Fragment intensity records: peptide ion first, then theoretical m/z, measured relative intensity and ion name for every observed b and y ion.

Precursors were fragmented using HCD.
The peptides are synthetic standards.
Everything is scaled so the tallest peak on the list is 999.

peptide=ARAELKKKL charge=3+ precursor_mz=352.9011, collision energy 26
132.1019 134 y1+
315.2391 577 y5++
388.2918 220 y3+
399.2532 208 b7++
428.2252 999 b4+
463.3007 330 b8++
516.3868 225 y4+
541.3093 222 b5+
669.4042 250 b6+

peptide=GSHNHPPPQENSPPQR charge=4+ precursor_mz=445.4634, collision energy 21
175.1190 30 y1+
200.6188 11 y3++
249.1452 639 y4++
267.1144 27 b5++
282.1197 6 b3+
292.6612 74 y5++
303.1775 33 y2+
318.1510 11 b9+++
361.1652 57 b10+++
364.1672 47 b7++
399.1795 77 b11+++
400.2303 838 y3+
412.6935 45 b8++
428.1902 500 b12+++
476.7228 382 b9++
497.2831 999 y4+
533.2215 237 b5+
541.2441 440 b10++
584.3151 184 y5+
598.2656 490 b11++
641.7816 370 b12++
698.3580 41 y6+

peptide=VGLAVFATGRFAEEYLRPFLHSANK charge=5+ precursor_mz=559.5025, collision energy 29
147.1128 32 y1+
157.0972 114 b2+
261.1557 39 y2+
270.1812 104 b3+
278.6455 10 y5++
332.1928 19 y3+
341.2183 113 b4+
419.2249 65 y4+
440.2867 19 b5+
449.2507 12 y11+++
492.2649 23 y12+++
535.2791 19 y13+++
556.2838 38 y5+
591.8408 14 y10++
660.3589 40 b13++
673.3724 38 y11++
679.0218 76 y17+++
712.7043 288 y18+++
736.3834 550 y19+++
737.8937 31 y12++
785.4062 999 y20+++
802.4150 23 y13++
818.4290 256 y21+++
842.1080 310 y22+++

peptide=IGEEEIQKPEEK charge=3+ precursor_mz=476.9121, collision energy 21
147.1128 8 y1+
171.1128 52 b2+
251.6290 1 y4++
276.1554 30 y2+
300.1554 8 b3+
315.6765 3 y5++
379.7058 3 y6++
405.1980 1 y3+
429.1980 4 b4+
436.2478 12 y7++
464.2427 1 b8++
500.7691 17 y8++
502.2508 24 y4+
512.7691 1 b9++
558.2406 12 b5+
565.2904 52 y9++
577.2904 20 b10++
629.8117 196 y10++
641.8117 4 b11++
658.3224 999 y11++
671.3246 4 b6+
758.4043 7 y6+
799.3832 5 b7+
871.4883 3 y7+
927.4782 1 b8+
1000.5309 1 y8+

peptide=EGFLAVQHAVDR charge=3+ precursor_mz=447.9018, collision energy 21
175.1190 13 y1+
187.0713 12 b2+
290.1459 6 y2+
299.1588 36 y5++
334.1397 15 b3+
363.1881 55 y6++
389.2143 12 y3+
412.7223 311 y7++
448.2408 999 y8++
460.2514 27 y4+
504.7829 173 y9++
578.3171 47 y10++
597.3104 51 y5+
606.8278 23 y11++
725.3689 22 y6+
824.4373 2 y7+
895.4744 2 y8+

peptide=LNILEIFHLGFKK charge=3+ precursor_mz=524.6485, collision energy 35
147.1128 231 y1+
228.1343 999 b2+
275.2078 79 y2+
341.2183 173 b3+
365.2239 91 y6++
422.2762 25 y3+
438.7581 171 y7++
479.2976 204 y4+
495.3002 190 y8++
559.8215 489 y9++
583.3450 66 b5+
592.3817 210 y5+
616.3635 734 y10++
672.9055 357 y11++
713.4163 23 b12++
729.4406 275 y6+
729.9270 240 y12++
843.4974 30 b7+
876.5090 379 y7+
989.5931 200 y8+
1118.6357 265 y9+
1231.7197 111 y10+

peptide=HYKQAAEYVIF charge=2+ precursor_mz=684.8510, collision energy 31
166.0863 128 y1+
279.1703 448 y2+
301.1295 152 b2+
350.1823 20 b6++
414.7036 166 b7++
429.2245 42 b3+
496.2352 999 b8++
545.7695 561 b9++
557.2831 82 b4+
602.3115 50 b10++
628.3202 123 b5+
699.3573 123 b6+
828.3999 200 b7+
991.4632 315 b8+
1090.5316 497 b9+
1203.6157 41 b10+

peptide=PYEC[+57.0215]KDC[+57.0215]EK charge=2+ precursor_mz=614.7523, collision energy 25
147.1128 178 y1+
261.1234 480 b2+
276.1554 72 y2+
390.1660 315 b3+
550.1966 106 b4+
566.2259 211 y8++
679.3079 171 y5+
839.3386 375 y6+
968.3812 999 y7+
1131.4446 426 y8+

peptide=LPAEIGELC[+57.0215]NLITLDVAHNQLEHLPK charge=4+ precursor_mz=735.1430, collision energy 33
147.1128 65 y1+
211.1441 75 b2+
244.1656 502 y2+
282.1812 33 b3+
357.2496 79 y3+
411.2238 153 b4+
429.2386 16 y11+++
494.3085 54 y4+
524.3079 121 b5+
538.9581 21 y14+++
558.3015 68 y9++
581.3293 33 b6+
593.8200 66 y10++
623.3511 29 y5+
643.3542 110 y11++
700.8677 198 y12++
710.3719 355 b7+
743.4000 63 y19+++
757.4097 232 y13++
807.9335 999 y14++
823.4560 258 b8+
864.4756 741 y15++
921.0176 70 y16++
978.0391 62 y17++
978.5367 156 y8+
980.5140 55 b18++
983.4866 119 b9+
1058.0544 23 y18++
1097.5295 233 b10+
1115.5956 69 y9+
1186.6327 45 y10+
1210.6136 93 b11+

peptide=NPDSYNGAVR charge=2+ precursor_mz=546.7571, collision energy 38
175.1190 566 y1+
212.1030 192 b2+
274.1874 122 y2+
327.1299 26 b3+
345.2245 83 y3+
402.2459 612 y4+
414.1619 14 b4+
489.7356 147 y9++
516.2889 999 y5+
679.3522 462 y6+
766.3842 973 y7+
881.4112 710 y8+
978.4639 61 y9+

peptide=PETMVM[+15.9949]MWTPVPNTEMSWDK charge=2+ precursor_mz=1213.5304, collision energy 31
147.1128 32 y1+
227.1026 139 b2+
262.1397 83 y2+
328.1503 278 b3+
448.2191 92 y3+
459.1908 218 b4+
535.2511 162 y4+
558.2592 215 b5+
666.2916 167 y5+
705.2946 137 b6+
795.3342 49 y6+
836.3351 136 b7+
896.3818 30 y7+
1010.4247 32 y8+
1022.4144 96 b8+
1107.4775 999 y9+
1123.4620 140 b9+
1206.5459 34 y10+
1303.5988 674 y11+
1404.6464 160 y12+
1590.7257 47 y13+

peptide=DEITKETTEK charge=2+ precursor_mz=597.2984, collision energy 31
147.1128 230 y1+
245.0768 935 b2+
276.1554 80 y2+
358.1609 155 b3+
368.1978 37 y6++
377.2031 80 y3+
418.7216 145 y7++
459.2086 132 b4+
475.2637 523 y8++
478.2508 173 y4+
539.7850 245 y9++
587.3035 17 b5+
607.2933 287 y5+
716.3461 63 b6+
735.3883 356 y6+
817.3938 37 b7+
836.4360 999 y7+
918.4415 26 b8+
949.5201 285 y8+
1047.4840 32 b9+
1078.5626 3 y9+

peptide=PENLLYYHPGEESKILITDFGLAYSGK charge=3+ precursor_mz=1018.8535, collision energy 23
204.1343 108 y2+
227.1026 158 b2+
291.1663 155 y3+
341.1456 175 b3+
454.2296 504 y4+
564.2797 94 b9++
567.3137 237 b5+
695.3723 182 y7+
730.3770 224 b6+
806.9509 216 y15++
829.3965 367 b14++
842.4407 269 y8+
885.9385 339 b15++
893.4404 240 b7+
942.4805 640 b16++
957.4677 280 y9+
999.0226 999 b17++
1030.4993 367 b8+
1049.5464 189 b18++
1058.5153 749 y10+
1081.5601 245 y20++
1107.0599 247 b19++
1163.0917 362 y21++
1171.5994 443 y11+
1180.5941 195 b20++
1244.6234 566 y22++
1284.6835 323 y12+
1301.1654 436 y23++